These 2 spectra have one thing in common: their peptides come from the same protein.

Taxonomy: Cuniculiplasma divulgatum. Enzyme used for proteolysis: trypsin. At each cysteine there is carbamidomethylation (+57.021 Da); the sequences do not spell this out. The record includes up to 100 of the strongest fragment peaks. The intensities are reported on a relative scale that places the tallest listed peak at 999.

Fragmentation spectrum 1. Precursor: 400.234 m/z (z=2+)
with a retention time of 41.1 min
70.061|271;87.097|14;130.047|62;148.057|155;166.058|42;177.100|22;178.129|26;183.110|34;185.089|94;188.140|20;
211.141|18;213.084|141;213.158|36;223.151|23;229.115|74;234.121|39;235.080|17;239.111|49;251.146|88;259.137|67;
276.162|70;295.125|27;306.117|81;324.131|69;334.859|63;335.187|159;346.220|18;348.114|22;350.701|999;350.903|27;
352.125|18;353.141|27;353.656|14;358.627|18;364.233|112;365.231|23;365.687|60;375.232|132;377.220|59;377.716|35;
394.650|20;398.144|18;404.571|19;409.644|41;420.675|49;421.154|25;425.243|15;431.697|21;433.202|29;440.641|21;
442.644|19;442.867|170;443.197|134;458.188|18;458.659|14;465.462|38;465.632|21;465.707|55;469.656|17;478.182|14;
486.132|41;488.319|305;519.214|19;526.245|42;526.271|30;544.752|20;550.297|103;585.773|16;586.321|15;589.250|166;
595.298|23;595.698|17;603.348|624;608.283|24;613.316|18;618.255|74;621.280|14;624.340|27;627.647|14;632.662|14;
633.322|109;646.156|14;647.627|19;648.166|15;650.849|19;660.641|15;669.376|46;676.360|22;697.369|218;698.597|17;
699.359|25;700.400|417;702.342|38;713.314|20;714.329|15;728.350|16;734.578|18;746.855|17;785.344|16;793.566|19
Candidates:
  VPDLVTR - 0.99
Ion assignments: 259.137: y2-NH3, 276.162: y2, 350.701: y6²⁺, 375.232: y3, 425.243: b4, 488.319: y4, 586.321: y5-NH3, 603.348: y5, 700.400: y6

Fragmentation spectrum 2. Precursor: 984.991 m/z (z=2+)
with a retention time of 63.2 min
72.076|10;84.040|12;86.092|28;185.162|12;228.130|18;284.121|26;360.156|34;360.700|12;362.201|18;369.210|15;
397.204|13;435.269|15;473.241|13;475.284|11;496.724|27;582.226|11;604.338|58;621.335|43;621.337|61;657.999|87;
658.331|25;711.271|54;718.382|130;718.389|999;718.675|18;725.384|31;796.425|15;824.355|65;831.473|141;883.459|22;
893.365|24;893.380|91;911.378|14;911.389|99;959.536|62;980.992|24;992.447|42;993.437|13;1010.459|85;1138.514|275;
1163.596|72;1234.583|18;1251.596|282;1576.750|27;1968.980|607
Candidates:
  NAGDHSEISVQLPGEIFR - 0.99
Ion assignments: 435.269: y3, 496.724: b10-H2O²⁺, 582.226: b6, 621.335: y5, 711.271: b7, 718.389: y6, 824.355: b8, 831.473: y7, 883.459: y16-H2O²⁺, 893.380: b9-H2O, 911.389: b9, 959.536: y8, 992.447: b10-H2O, 993.437: b10-NH3, 1010.459: b10, 1138.514: b11, 1234.583: b12-NH3, 1251.596: b12, 1968.980: p

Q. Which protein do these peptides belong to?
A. DUF302 domain-containing protein (CSP5_1827, A0A1N5WJ66).

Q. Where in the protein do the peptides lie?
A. VPDLVTR (20-26), NAGDHSEISVQLPGEIFR (84-101).

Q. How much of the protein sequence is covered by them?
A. 25 of 135 residues; coverage 19%.